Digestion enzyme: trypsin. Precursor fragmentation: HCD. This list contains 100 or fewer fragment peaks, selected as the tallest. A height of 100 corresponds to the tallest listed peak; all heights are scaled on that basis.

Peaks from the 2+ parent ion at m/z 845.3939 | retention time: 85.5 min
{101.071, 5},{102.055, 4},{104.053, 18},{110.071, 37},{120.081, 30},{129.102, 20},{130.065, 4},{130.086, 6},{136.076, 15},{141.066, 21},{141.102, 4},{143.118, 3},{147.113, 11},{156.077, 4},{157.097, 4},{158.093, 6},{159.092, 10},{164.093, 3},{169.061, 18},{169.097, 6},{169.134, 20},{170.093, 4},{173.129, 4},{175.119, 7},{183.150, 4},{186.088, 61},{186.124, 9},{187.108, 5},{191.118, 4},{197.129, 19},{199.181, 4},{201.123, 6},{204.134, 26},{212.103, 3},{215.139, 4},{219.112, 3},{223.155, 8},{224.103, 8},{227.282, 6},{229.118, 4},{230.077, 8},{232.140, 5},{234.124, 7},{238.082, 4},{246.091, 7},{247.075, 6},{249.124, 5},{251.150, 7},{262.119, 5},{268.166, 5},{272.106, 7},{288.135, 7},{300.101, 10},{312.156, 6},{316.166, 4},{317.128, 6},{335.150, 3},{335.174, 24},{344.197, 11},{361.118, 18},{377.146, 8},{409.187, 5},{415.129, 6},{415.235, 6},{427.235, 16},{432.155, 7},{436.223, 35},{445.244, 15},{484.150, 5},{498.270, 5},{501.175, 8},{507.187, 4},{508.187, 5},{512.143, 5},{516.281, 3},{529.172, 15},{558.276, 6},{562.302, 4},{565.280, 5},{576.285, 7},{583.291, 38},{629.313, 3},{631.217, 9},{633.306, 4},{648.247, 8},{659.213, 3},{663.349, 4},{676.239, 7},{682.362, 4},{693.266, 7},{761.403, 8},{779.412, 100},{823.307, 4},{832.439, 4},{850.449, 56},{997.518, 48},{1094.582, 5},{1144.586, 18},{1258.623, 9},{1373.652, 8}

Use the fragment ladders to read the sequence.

The precursor ion at m/z 845.3939 carries charge 2+, so its neutral mass is 1688.773 Da.

y series, C-terminal residue first, counted from water plus a proton (19.018):
y1 147.113: +128.095 = K
y2 204.134: +57.021 = G
y3 335.174: +131.040 = M
y4 436.223: +101.049 = T
y5 583.291: +147.068 = F
y6 682.362: +99.071 = V
y7 779.412: +97.050 = P
y8 850.449: +71.037 = A
y9 997.518: +147.069 = F
y10 1144.586: +147.068 = F
y11 1258.623: +114.037 = N
y12 1373.652: +115.029 = D
The whole peptide (MH+) lies 316.13 above the last y ion, matching unidentified residues

b series (read from the N-terminus; start 1.007, a proton):
b2 186.088: +185.081 = perhaps A + N, or G + Q (order unknown)
b3 317.128: +131.040 = M
b4 432.155: +115.027 = D
b6 693.266: +261.111 = perhaps F + N (order unknown)

That gives <gap 185.081>MDNFFAPVFTMGK; these steps do not settle the rest.

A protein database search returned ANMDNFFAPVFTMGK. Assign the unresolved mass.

185.081 Da is AN, whose residues add up to 185.080.
Calculated mass 1688.769 Da; observed 1688.773 Da.

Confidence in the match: high
Ion assignments: 779.412 y7, 186.088 b2, 850.449 y8, 997.518 y9, 583.291 y5, 436.223 y4, 120.081 imm. F, 204.134 y2, 335.174 y3, 169.134 PV-CO internal, 129.102 y1-H2O, 197.129 PV internal, 361.118 NMD internal, 104.053 imm. M, 169.061 b2-NH3, 1144.586 y10, 445.244 PVFT internal, 529.172 b5-NH3, 344.197 PVF internal, 147.113 y1, 300.101 b3-NH3, 1258.623 y11, 186.124 y2-H2O, 1373.652 y12, 230.077 DN internal, 761.403 y7-H2O, 377.146 DNF internal, 246.091 NM internal, 432.155 b4, 676.239 b6-NH3, 576.285 PVFTM internal, 693.266 b6, 234.124 NF-CO internal, 130.086 y1-NH3, 415.235 FAPV internal, 247.075 MD internal, 317.128 b3, 415.129 b4-NH3, 158.093 a2, 169.097 AP internal, 268.166 APV internal, 409.187 NFF internal, 262.119 NF internal, 565.280 y5-H2O, 508.187 MDNF internal, 249.124 FT internal, 187.108 y2-NH3, 832.439 y8-H2O, 191.118 FA-CO internal, 682.362 y6, 141.102 AP-CO internal, 633.306 PVFTMG internal, 316.166 FAP internal, 823.307 b7-NH3, 219.112 FA internal